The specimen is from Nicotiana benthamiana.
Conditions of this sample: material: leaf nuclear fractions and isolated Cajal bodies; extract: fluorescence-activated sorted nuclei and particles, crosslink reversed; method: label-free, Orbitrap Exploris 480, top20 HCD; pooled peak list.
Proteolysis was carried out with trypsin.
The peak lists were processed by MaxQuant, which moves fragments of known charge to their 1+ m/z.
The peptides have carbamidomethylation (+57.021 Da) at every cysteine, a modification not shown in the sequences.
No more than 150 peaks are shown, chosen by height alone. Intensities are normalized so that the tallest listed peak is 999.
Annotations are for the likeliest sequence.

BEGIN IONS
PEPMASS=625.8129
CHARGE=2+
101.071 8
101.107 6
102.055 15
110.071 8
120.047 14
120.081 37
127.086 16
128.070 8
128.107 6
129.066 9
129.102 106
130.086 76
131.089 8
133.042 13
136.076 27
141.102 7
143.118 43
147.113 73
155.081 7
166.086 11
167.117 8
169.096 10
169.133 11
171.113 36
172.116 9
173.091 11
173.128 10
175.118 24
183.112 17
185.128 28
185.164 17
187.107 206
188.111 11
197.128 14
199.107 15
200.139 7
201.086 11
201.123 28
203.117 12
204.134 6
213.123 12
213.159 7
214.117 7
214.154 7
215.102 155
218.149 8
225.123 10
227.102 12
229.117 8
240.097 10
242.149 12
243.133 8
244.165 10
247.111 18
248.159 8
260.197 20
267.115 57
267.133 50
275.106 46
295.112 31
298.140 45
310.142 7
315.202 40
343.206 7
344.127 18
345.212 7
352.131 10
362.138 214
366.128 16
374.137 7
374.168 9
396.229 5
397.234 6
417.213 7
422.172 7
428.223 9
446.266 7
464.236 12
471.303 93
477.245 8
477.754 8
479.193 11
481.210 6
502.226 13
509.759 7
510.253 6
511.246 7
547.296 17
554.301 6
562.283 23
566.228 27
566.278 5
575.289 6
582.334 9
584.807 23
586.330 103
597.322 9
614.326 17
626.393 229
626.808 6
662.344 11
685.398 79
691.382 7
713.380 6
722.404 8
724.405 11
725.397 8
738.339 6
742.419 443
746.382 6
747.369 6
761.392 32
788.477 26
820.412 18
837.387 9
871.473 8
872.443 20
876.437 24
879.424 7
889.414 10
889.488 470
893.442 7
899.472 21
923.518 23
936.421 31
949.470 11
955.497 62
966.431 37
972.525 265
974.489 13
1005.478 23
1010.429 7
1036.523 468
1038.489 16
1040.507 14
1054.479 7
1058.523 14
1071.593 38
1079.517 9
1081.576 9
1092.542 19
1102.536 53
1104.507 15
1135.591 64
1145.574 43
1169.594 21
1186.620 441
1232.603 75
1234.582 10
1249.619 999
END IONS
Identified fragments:
101.11 → immonium K
120.08 → immonium F
129.10 → y1-H2O
130.09 → y1-NH3
131.09 → y1-NH3 13C
141.10 → int(PA-CO)
147.11 → y1
169.10 → int(PA)
187.11 → a2
188.11 → a2 13C
200.14 → y2-H2O
201.12 → y2-NH3
215.10 → b2
218.15 → y2
247.11 → int(VM[Oxidation])
267.12 → int(M[Oxidation]F-CO)
295.11 → int(M[Oxidation]F)
298.14 → b3-CH4SO
315.20 → y3
343.21 → y6^2
344.13 → b3-H2O
352.13 → int(M[Oxidation]FG)
362.14 → b3
428.22 → int(GVDR)
471.30 → y4
502.23 → b5-CH4SO
509.76 → y9-H2O^2
510.25 → y9-NH3^2
566.23 → b5
586.33 → y5
685.40 → y6
724.41 → y7-H2O
725.40 → y7-NH3
742.42 → y7
871.47 → y8-H2O
889.49 → y8
936.42 → b8
972.53 → y9-CH4SO
1036.52 → y9
1040.51 → b10-CH4SO
1071.59 → y10-CH4SO
1104.51 → b10
1135.59 → y10
Interpretation: DVM[Oxidation]FGVDRPAK
Probability correct: 0.99
Mods: oxidation on M3
Molecular formula: C54H87N15O17S
Monoisotopic mass: 1249.6125 Da
Precursor mass error: -1.0 ppm
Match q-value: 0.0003
Residues the ladder does not order: none